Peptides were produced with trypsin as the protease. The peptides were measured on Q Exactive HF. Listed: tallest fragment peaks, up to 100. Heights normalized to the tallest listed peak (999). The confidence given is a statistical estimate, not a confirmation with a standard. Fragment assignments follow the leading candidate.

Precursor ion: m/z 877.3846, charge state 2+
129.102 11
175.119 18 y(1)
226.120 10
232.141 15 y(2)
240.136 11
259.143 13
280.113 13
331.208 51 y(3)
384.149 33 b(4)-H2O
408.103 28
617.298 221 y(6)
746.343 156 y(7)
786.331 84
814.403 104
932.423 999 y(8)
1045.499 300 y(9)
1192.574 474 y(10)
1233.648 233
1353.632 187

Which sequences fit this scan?
GDQTC[Carbamidomethyl]FIWEGNDVGR
Match probability: 99%

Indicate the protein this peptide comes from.
acetate--CoA ligase (CHLRE_01g055408v5, A8JCQ8), residues 136 to 150.